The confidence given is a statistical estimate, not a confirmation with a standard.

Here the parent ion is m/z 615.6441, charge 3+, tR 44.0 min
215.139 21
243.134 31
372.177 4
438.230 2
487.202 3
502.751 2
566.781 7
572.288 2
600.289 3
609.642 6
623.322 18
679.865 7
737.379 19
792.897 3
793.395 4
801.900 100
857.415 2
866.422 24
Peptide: LEEDIIQESRFYFR, confident
PTMs: none | Formula: C84H125N21O26 | Calculated monoisotopic mass: 1843.9105 Da | Precursor mass error: +0.0 ppm | Intensity explained: 99% | Cleavages seen: 8 of 13 | Observed mass: 1843.910 Da
Annotation: y12²⁺ (801.900), b2 (243.134), y13²⁺ (866.422), a2 (215.139), y11²⁺ (737.379), y9²⁺ (623.322), y8²⁺ (566.781), y10²⁺ (679.865), prec-H2O³⁺ (609.642), y12-H2O²⁺ isotope (793.395), b3 (372.177), y12-H2O²⁺ (792.897), b4 (487.202), b5 (600.289), y13-H2O²⁺ (857.415), y7²⁺ (502.751), y6²⁺ (438.230)

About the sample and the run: Experimental condition: run type: standard. Fragmented by HCD. Material: synthetic peptides.